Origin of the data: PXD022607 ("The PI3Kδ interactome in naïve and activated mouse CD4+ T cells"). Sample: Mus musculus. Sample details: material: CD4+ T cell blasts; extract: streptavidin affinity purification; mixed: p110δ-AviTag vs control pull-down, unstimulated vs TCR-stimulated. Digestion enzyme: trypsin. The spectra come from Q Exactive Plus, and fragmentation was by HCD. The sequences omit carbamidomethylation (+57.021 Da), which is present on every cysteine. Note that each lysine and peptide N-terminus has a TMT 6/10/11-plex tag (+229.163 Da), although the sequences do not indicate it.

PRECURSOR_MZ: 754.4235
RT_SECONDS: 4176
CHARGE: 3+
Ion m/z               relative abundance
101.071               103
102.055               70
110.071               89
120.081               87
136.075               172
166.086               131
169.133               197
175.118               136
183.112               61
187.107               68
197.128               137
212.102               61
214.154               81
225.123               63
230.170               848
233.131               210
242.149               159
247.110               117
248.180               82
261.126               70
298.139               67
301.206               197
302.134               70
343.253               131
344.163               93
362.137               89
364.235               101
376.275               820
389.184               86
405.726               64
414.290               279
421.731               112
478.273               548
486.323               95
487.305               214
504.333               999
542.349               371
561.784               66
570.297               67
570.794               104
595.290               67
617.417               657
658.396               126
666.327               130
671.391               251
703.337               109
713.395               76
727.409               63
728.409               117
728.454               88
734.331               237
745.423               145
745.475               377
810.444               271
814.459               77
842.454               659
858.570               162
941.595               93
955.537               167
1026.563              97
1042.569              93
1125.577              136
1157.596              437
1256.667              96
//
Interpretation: ALQEGNLSDVM(+15.99)IQIQK
Confidence: high, 99%
PTMs: oxidation on M11
Theoretical neutral mass: 2260.2503 Da
Precursor mass error: -0.7 ppm
Explained intensity: 65%
Cleavages seen: 14 of 15
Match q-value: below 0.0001
Protein match: GTP-binding protein (Ifi47, Q61635)
Location: 50-65
Taxon: Mus musculus
Stretches of unproven order: M11-I12
Peak assignments: y1 at 376.275; y2 at 504.333; y3 at 617.417; y4 at 745.475; b1 at 301.206; b2 at 414.290; b3 at 542.349; b4 at 671.391; b5 at 728.409; b6 at 842.454; b7 at 955.537; b8 at 1042.569; b9 at 1157.596; b10 at 1256.667; y2-H2O at 486.323; y2-NH3 at 487.305; y4-NH3 at 728.454; y6-CH4SO at 941.595; a6 at 814.459; internal-LQ-CO at 214.154; internal-M(+15.99)I-CO at 233.131; internal-LQ at 242.149; internal-VM(+15.99) at 247.110; internal-M(+15.99)I at 261.126; internal-SDV at 302.134; internal-DVM(+15.99) at 362.137; internal-M(+15.99)IQ at 389.184; Q immonium at 101.071; E immonium at 102.055; cleaved tag at 230.170